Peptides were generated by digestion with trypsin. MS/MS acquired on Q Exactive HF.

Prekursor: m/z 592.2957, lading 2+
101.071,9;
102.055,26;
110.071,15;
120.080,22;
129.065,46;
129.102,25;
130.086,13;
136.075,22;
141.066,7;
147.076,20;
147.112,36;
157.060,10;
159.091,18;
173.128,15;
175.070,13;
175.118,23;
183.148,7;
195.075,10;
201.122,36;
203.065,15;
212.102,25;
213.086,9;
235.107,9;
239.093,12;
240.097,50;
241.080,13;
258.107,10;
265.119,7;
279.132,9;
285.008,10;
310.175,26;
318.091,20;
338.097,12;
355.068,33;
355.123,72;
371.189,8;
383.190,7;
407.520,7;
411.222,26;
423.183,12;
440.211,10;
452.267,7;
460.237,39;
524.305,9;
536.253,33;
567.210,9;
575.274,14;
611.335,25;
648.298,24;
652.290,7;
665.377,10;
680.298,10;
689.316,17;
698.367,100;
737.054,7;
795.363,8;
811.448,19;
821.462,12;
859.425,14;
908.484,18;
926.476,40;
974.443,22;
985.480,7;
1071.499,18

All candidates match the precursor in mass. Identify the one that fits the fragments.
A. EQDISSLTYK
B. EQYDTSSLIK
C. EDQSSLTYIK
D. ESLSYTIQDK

EQDISSLTYK, candidate A.

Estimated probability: 0.99
Ion assignments: immonium Q 101.07, a1 102.06, y1-H2O 129.10, y1-NH3 130.09, immonium Y 136.08, int SS-CO 147.08, y1 147.11, int SS-H2O 157.06, int IS-CO 173.13, int SS 175.07, int IS 201.12, b2-H2O 240.10, b2-NH3 241.08, b2 258.11, int TY 265.12, y2 310.18, b3-H2O 355.12, y3 411.22, y4 524.31, y5 611.34, y6 698.37, y7 811.45, y8 926.48